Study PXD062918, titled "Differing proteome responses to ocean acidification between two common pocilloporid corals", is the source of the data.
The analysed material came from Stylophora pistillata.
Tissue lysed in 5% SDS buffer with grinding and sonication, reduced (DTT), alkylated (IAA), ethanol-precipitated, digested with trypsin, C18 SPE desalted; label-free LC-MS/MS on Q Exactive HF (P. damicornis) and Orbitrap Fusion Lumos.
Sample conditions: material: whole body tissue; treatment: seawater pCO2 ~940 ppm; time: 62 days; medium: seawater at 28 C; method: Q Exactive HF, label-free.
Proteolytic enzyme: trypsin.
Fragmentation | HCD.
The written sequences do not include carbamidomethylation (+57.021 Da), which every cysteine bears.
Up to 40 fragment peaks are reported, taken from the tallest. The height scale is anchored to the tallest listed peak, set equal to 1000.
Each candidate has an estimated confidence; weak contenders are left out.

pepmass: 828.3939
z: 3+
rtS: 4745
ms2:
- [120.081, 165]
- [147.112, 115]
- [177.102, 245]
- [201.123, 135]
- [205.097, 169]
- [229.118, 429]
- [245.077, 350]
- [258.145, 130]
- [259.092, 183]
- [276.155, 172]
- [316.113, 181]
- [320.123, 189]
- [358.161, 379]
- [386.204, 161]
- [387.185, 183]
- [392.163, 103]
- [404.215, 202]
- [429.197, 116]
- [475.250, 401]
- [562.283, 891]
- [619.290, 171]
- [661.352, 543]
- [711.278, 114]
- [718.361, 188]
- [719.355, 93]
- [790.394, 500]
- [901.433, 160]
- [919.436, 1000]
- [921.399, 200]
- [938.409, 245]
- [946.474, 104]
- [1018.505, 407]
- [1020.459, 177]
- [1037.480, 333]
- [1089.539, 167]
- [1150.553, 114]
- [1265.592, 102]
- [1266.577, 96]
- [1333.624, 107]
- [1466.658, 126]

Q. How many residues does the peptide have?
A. 22 residues.

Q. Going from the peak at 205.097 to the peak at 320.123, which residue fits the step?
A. The interval measures 115.026 and matches aspartate (D), residue mass 115.027.

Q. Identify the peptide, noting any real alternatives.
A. GFDPFM[Oxidation]NLVLDEAVEEVSAQEK (secure)

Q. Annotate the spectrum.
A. 147.112 y1; 276.155 y2; 404.215 y3; 475.250 y4; 562.283 y5; 661.352 y6; 790.394 y7; 919.436 y8; 1018.505 y9; 1089.539 y10; 1333.624 y12; 205.097 b2; 320.123 b3; 711.278 b6; 938.409 b8; 1037.480 b9; 1150.553 b10; 1265.592 b11; 258.145 y2-18; 386.204 y3-18; 387.185 y3-17; 901.433 y8-18; 1020.459 b9-17; 177.102 a2; 201.123 int(LD-28); 229.118 int(LD); 245.077 int(DE); 259.092 int(EE); 316.113 int(DEA); 358.161 int(LDE); 392.163 int(PFM[Oxidation]); 429.197 int(LDEA); 619.290 int(PFM[Oxidation]NL); 718.361 int(PFM[Oxidation]NLV); 120.081 F immonium

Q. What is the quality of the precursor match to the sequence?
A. The m/z calculates to 828.3931, so the error is +1.0 ppm.

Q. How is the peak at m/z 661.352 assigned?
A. The peak at m/z 661.352 is y6: the last 6 residues (VSAQEK), charge 1+.

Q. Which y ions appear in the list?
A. y1, y2, y3, y4, y5, y6, y7, y8, y9, y10 and y12.

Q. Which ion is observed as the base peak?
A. m/z 919.436: y8, the last 8 residues (EEVSAQEK), charge 1+.